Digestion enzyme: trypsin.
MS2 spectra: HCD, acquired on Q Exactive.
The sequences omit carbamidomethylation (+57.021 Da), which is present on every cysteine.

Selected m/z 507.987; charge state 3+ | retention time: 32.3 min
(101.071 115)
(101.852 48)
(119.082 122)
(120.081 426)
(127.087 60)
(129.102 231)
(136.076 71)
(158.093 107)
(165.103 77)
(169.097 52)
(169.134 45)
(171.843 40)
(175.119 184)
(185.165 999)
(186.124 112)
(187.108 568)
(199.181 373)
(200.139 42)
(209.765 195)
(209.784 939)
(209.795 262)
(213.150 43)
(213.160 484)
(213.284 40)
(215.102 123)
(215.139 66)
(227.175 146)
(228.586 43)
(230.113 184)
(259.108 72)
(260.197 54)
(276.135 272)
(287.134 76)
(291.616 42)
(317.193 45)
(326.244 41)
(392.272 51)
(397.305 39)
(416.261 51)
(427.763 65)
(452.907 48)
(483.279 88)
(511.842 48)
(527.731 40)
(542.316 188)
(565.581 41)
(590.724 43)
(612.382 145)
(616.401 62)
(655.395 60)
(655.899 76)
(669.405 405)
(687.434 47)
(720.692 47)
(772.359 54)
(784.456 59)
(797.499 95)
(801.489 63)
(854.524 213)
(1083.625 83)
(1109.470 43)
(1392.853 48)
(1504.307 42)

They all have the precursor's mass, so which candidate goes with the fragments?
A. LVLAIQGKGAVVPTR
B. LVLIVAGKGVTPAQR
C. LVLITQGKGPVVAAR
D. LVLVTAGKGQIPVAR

The answer is LVLITQGKGPVVAAR, option C.

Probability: 99%
Peak assignments: a2 (185.165) | b2 (213.160) | y7 (669.405) | y9 (854.524) | y11^2 (542.316) | y1 (175.119) | y6 (612.382) | immonium Q (101.071) | y1-17 (158.093) | y8 (797.499) | y10-17^2 (483.279) | y11 (1083.625) | int(TQG) (287.134) | y13^2+i (655.899) | y9^2 (427.763) | y13^2 (655.395) | y4 (416.261) | y3 (317.193) | b3 (326.244)